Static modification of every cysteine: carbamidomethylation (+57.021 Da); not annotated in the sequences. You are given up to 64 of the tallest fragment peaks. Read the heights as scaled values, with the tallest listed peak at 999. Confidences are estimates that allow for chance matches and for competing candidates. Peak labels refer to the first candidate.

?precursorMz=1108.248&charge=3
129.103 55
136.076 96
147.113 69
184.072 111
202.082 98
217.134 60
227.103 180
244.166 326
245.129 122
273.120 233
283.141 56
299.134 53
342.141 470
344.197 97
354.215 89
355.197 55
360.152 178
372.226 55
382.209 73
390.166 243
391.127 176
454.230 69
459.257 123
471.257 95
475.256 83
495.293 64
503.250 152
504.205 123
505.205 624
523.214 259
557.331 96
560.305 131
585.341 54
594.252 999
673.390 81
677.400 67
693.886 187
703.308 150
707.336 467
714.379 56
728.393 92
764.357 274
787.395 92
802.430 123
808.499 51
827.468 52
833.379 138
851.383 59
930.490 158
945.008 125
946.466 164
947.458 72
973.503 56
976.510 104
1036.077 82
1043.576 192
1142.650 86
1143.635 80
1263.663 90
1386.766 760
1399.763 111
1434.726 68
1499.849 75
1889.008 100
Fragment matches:
129.103  y1-18
136.076  imm. Y
147.113  y1
184.072  b2-18
202.082  b2
217.134  internal PF-28
227.103  internal PE
244.166  y2
245.129  internal PF
273.120  b3
342.141  b4-18
344.197  internal PFV
354.215  y3-18
355.197  y3-17
360.152  b4
372.226  y3
382.209  internal GNLP
390.166  internal PEY
454.230  internal NLPE
459.257  y4
503.250  internal LPEY
505.205  b5-18
523.214  b5
560.305  y5
585.341  internal PFVLQ
594.252  b6
673.390  y6
693.886  y12^2+
707.336  b7
714.379  internal PFVLQE
764.357  b8
802.430  y7
833.379  b9-18
851.383  b9
930.490  y8
945.008  y16^2+
946.466  b10-18
1043.576  y9
1142.650  y10
1386.766  y12
1434.726  b15
1499.849  y13
1889.008  y16
Best candidate: (carb)-SAASYALGSISVGNLPEYLPFVLQEITSQPK
Chance of being right: 99%
Modified residues: carbamylation on the N-terminus | Chemical formula: C151H236N36O48 | Calculated monoisotopic mass: 3321.7133 Da | Explained intensity: 82% | Backbone bonds with an ion: 21 of 30 | Protein: Cullin-associated NEDD8-dissociated protein 1 (CAND1, Q86VP6) | Taxon: Homo sapiens | Measured neutral mass: 3321.722 Da | Order not shown by the fragments: S1-A2, I10-L15, P16-Y18, P20-F21

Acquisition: Derived from Homo sapiens. The sample: material: cell line; strain: SNU119. Proteins were cut into peptides with trypsin. Note that fragmentation was by HCD.